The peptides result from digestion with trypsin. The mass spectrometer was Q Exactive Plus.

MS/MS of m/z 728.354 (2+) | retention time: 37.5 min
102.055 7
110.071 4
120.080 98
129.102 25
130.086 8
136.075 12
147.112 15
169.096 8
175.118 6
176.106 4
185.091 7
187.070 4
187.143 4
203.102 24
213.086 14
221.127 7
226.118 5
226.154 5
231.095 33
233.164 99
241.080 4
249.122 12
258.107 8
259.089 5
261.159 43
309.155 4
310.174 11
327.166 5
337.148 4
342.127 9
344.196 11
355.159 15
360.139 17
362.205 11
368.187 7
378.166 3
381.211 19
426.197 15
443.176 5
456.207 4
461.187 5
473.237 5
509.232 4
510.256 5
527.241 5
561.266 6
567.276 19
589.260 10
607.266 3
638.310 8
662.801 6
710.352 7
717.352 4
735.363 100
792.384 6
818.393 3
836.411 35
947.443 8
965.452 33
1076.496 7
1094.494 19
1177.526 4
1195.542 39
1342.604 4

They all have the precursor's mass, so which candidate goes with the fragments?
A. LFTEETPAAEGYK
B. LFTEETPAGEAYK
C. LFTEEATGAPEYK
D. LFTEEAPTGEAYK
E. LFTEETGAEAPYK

LFTEETPAGEAYK, candidate B. Matched b and y ions per candidate: 14 for A, 16 for B, 10 for C, 12 for D and 11 for E.

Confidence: firm, 99%
Matched peaks: immonium E = 102.055; immonium F = 120.080; y1-H2O = 129.102; y1-NH3 = 130.086; immonium Y = 136.075; y1 = 147.112; PA internal = 169.096; GE internal = 187.070; TE-CO internal = 203.102; TE-H2O internal = 213.086; FT-CO internal = 221.127; PAG internal = 226.118; TE internal = 231.095; a2 = 233.164; EE-H2O internal = 241.080; FT internal = 249.122; AGE internal = 258.107; EE internal = 259.089; b2 = 261.159; y2 = 310.174; TPAG internal = 327.166; TEE-H2O internal = 342.127; b3-H2O = 344.196; PAGE internal = 355.159; TEE internal = 360.139; b3 = 362.205; y7 2+ = 368.187; FTE internal = 378.166; y3 = 381.211; PAGEA internal = 426.197; TEET internal = 461.187; b4-H2O = 473.237; y4 = 510.256; y5 = 567.276; PAGEAY internal = 589.260; y6 = 638.310; y12-H2O 2+ = 662.801; y7-H2O = 717.352; y7 = 735.363; b7 = 818.393; y8 = 836.411; y9-H2O = 947.443; y9 = 965.452; y10 = 1094.494; y11-H2O = 1177.526; y11 = 1195.542; y12 = 1342.604